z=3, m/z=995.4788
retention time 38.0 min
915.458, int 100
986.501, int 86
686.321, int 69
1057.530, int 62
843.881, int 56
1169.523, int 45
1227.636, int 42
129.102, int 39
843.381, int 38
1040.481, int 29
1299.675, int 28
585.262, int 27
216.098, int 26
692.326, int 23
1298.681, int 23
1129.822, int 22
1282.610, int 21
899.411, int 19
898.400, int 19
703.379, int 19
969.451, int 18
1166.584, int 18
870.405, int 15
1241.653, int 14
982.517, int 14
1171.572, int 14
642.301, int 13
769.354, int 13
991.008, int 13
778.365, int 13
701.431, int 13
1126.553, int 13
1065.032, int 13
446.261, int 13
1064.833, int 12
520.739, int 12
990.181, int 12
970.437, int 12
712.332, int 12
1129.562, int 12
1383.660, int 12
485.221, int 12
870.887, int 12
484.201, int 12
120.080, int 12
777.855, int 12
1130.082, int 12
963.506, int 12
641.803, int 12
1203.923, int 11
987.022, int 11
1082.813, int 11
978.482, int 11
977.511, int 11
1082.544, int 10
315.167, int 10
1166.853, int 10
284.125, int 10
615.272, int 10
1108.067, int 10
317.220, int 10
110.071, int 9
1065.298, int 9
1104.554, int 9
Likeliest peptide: RGDGQTAPDAAELTGNMAGLAAPDWAEGLK as its M+1 isotope
Assignment confidence: 85%
Modified residues: none
Calculated monoisotopic mass: 2982.4141 Da
Intensity explained: 70%
Backbone bonds with an ion: 16 of 29
Source protein: Thiol:disulfide interchange protein-like protein (Amuc_0343, B2UMX6)
Position in protein: 172-201
Marked peaks:
915.458 → y8+
986.501 → y9+
686.321 → b7+
1057.530 → y10+
843.881 → b17++ 13C
1169.523 → b12+
1227.636 → y12+
129.102 → y1-H2O+
843.381 → b17++
1040.481 → b11+
1299.675 → y13+ 13C
585.262 → b12++
692.326 → b14++
1298.681 → y13+
1282.610 → b13+
899.411 → b9+ 13C
898.400 → b9+
703.379 → y6+
969.451 → b10+
870.405 → a9+
642.301 → b13++ 13C
769.354 → b16-NH3++
446.261 → y4+
520.739 → b11++
712.332 → b15-NH3++
1383.660 → b14+
485.221 → b10++
484.201 → internal PDAAE
777.855 → b16++
641.803 → b13++
284.125 → internal APD
317.220 → y3+

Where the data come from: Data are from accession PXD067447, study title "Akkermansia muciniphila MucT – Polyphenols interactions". The sample comes from Akkermansia muciniphila ATCC BAA-835. Conditions of this sample: strain: MucT (ATCC BAA-835); material: cells; medium: basal medium; treatment: vehicle control; time: 21 h. Enzyme used for proteolysis: trypsin. The peptide ions were fragmented by HCD; the mass spectrometer was Orbitrap Exploris 480.